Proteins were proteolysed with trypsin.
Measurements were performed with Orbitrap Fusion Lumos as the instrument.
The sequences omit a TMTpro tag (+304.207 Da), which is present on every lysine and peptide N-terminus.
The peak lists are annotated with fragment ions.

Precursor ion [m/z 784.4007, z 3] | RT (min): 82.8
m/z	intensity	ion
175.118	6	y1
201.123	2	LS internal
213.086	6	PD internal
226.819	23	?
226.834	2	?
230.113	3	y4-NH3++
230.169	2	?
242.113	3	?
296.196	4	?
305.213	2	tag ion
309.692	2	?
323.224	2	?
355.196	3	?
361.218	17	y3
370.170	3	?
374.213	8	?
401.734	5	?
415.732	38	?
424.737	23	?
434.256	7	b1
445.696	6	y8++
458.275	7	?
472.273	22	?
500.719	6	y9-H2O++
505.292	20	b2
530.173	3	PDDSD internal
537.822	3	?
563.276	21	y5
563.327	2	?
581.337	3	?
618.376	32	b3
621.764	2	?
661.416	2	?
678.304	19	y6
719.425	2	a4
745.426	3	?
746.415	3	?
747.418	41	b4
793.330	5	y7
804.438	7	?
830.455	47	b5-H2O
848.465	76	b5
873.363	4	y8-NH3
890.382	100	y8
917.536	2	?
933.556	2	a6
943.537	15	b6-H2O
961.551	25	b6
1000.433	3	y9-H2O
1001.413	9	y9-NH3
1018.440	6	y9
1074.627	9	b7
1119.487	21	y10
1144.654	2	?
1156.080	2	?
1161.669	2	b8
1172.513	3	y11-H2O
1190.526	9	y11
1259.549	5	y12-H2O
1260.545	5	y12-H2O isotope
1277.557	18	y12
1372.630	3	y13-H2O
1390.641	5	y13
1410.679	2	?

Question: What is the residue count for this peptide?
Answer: It contains 19 residues.

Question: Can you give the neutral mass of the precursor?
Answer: Neutral mass: 2350.180 Da; formula: (m/z − 1.00728) × 3.

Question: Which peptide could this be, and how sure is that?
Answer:
1. EALETILSATQPDDSDSVR 0.99

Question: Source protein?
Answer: ATP-dependent RNA helicase (deaD, Q6MN50), residues 206 to 224.

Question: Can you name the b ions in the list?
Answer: b1, b2, b3, b4, b5, b6, b7 and b8.